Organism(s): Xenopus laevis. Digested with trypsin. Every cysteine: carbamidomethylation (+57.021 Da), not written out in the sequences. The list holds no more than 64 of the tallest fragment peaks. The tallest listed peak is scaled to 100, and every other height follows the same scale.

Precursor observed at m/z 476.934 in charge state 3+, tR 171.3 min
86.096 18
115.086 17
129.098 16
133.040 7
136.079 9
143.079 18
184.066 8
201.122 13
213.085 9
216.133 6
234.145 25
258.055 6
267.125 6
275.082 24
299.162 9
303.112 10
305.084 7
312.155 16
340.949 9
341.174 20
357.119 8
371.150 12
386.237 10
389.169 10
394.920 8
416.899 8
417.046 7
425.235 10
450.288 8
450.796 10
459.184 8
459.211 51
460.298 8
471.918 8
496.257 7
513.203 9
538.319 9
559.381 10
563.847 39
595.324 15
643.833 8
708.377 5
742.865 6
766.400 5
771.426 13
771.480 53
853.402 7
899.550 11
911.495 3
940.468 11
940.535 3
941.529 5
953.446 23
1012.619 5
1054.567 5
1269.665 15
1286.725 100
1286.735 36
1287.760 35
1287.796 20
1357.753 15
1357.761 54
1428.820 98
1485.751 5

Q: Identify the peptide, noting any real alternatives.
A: AACNLKPDVIISK
How sure: 0.99

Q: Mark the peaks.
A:
86.096: immonium L/I
115.086: a2
133.040: immonium C(cam)
143.079: b2
216.133: y2-H2O
234.145: y2
303.112: b3
312.155: PDV internal
386.237: y7²⁺
425.235: PDVI internal
450.288: y8²⁺
460.298: y4
513.203: b5-NH3
538.319: PDVII internal
559.381: y5
563.847: y10²⁺
771.480: y7
853.402: b8-NH3
899.550: y8
1012.619: y9
1269.665: y11-NH3
1286.725: y11
1357.753: y12